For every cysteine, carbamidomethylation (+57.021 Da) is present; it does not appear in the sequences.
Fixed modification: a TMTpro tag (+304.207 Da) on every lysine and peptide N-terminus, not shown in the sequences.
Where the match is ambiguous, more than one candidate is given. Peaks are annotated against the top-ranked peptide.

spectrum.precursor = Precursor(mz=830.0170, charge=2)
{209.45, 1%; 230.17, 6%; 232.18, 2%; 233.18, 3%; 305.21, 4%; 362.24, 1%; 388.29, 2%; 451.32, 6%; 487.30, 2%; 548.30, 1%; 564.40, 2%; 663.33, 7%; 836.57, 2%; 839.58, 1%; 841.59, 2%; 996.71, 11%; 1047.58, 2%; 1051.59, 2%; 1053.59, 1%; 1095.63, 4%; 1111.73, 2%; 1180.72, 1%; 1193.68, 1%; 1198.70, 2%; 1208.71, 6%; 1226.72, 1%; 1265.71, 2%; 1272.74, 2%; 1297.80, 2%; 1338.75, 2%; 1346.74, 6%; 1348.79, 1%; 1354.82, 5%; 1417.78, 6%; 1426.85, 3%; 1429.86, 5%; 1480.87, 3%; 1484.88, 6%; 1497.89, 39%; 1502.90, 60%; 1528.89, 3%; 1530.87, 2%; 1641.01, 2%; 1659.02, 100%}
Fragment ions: 451.32 [y1], 564.40 [y2], 996.71 [y3], 1111.73 [y4], 1297.80 [y6], 362.24 [b1], 548.30 [b3], 663.33 [b4], 1095.63 [b5], 1208.71 [b6], 1180.72 [a6], 1659.02 [prec], 305.21 [intact tag]
Putative IDs:
#1 GGEDKLK | 90%
Error: +0.6 ppm
Matched intensity: 46%
Protein match: 14-3-3 protein epsilon (YWHAE, A0A9F3W0Q5)
Neutral mass: 1658.019 Da

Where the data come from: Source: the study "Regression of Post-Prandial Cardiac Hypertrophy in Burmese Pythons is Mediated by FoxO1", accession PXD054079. The biological material was derived from Python bivittatus. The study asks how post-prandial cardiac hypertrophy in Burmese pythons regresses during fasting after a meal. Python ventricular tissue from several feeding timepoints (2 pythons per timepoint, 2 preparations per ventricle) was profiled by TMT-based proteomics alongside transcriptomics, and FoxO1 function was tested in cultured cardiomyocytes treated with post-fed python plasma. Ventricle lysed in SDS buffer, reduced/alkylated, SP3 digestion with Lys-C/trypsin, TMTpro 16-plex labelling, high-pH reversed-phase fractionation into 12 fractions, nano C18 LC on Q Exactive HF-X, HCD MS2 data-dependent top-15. Experimental condition: material: heart ventricle tissue; mixed: pooled feeding timepoints (TMT multiplex). The enzyme used for digestion was trypsin. Instrument | Q Exactive HF-X. These are deconvoluted peaks, so an ion of higher charge, the precursor included, can appear at its 1+ m/z.